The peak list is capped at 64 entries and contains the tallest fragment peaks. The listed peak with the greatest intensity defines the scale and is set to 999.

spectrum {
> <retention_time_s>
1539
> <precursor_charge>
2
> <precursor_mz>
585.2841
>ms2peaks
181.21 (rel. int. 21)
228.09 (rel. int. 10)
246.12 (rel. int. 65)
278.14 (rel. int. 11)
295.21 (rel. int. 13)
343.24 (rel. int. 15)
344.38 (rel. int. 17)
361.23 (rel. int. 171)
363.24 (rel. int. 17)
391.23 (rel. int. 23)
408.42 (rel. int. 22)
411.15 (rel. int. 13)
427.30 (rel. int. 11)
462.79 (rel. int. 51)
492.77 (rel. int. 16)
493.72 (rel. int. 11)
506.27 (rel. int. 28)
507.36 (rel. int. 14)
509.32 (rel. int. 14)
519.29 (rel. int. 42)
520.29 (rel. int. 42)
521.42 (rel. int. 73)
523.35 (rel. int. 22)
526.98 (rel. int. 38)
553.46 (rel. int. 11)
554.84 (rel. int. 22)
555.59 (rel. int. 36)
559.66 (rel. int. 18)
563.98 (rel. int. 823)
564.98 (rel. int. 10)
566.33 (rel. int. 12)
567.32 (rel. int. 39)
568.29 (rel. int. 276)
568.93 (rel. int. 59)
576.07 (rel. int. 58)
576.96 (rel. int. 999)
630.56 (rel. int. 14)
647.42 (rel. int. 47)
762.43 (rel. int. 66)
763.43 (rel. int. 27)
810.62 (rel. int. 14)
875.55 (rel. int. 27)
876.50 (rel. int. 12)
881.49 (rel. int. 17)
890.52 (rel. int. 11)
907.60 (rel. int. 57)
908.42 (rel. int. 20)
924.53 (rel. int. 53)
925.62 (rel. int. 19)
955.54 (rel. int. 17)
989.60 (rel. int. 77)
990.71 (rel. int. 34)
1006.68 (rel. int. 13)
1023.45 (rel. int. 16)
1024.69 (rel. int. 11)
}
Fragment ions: 246.12 y2, 361.23 y3, 519.29 y5, 647.42 y6, 762.43 y7, 875.55 y8, 989.60 y9, 181.21 b1, 523.35 b4, 924.53 b8, 462.79 b8²⁺, 391.23 b3-NH3, 506.27 b4-NH3, 763.43 y7 iso1, 876.50 y8 iso1, 925.62 b8 iso1, 990.71 y9 iso1
Likeliest peptide: [Carbamyl]-HNLDQSADVK
Probability correct: 90%
Modified residues: carbamylation on the N-terminus | Mass error: +5.5 ppm | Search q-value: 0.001 | Observed mass: 1168.554 Da | Residues the ladder does not order: S6-A7, V9-K10

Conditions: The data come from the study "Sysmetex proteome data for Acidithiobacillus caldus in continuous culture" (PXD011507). The sample was taken from Acidithiobacillus caldus. Experimental condition: strain: DSM 8584; genome: GCF_000175575.2; setting: axenic continuous culture, 38 °C; medium: Mackintosh basal salt medium with 5 mM potassium tetrathionate, pH 2.0. Proteolysis was carried out with trypsin. The instrument in this experiment was LTQ Orbitrap Elite; ions were fragmented by CID. Fragment tolerance: 0.5 m/z.